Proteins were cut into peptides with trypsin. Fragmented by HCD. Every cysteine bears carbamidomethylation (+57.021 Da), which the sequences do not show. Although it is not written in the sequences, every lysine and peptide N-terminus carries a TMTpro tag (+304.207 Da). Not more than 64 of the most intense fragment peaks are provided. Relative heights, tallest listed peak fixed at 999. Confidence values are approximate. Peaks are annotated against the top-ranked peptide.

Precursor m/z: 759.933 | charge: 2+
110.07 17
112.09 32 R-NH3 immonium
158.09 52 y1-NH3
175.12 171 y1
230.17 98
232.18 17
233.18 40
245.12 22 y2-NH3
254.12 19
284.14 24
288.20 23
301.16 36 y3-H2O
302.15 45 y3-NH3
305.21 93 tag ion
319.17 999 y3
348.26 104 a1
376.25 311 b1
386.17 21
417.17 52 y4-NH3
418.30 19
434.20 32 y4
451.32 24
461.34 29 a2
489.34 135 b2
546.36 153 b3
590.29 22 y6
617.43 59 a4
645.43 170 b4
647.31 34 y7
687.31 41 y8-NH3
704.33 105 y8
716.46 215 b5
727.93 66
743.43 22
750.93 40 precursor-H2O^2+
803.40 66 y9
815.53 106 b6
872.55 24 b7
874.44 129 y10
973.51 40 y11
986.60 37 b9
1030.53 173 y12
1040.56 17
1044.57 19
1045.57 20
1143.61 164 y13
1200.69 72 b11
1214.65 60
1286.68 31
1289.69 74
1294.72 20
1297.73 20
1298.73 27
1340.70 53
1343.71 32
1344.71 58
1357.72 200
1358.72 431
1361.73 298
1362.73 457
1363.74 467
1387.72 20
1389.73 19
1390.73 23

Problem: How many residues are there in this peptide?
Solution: It contains 14 residues.

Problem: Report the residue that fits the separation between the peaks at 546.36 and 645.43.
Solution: Measured gap 99.07 versus residue mass 99.07: a match to valine (V).

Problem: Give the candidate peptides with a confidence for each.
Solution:
1) ALGVAVGGGVDGSR, confident

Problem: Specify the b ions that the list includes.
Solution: b1, b2, b3, b4, b5, b6, b7, b9 and b11.

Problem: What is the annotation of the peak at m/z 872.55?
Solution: The m/z 872.55 peak is b7, meaning the first 7 residues (ALGVAVG), charge 1+.